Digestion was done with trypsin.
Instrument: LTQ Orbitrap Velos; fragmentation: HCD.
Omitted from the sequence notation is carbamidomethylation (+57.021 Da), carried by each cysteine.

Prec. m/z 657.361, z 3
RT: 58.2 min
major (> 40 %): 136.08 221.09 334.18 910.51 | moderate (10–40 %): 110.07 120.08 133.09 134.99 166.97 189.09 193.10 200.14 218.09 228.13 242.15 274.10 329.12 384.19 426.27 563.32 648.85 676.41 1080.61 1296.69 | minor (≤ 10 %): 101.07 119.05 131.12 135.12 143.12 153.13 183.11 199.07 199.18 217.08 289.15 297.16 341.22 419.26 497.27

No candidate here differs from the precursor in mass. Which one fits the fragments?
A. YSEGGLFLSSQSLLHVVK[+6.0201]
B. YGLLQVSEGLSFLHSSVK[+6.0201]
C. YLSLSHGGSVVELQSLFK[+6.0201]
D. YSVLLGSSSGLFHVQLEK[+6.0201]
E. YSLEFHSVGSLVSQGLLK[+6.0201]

The answer is B, YGLLQVSEGLSFLHSSVK[+6.0201]. Matched fragment ions of the b and y series: 1 for A, 10 for B, 1 for C, 1 for D and 1 for E.

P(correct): 99%
Ion assignments:
* 136.08 = immonium Y
* 221.09 = b2
* 910.51 = y8
* 334.18 = b3
* 242.15 = int LQ
* 120.08 = immonium F
* 1080.61 = y10
* 563.32 = y5
* 200.14 = int QV-CO
* 426.27 = y4
* 1296.69 = y12
* 274.10 = int SEG
* 648.85 = y12++
* 676.41 = y6
* 110.07 = immonium H
* 228.13 = int QV
* 193.10 = a2
* 189.09 = int SE-CO
* 135.12 = y1-H2O
* 217.08 = int SE
* 153.13 = y1
* 101.07 = immonium Q
* 199.07 = int SE-H2O
* 341.22 = int LQV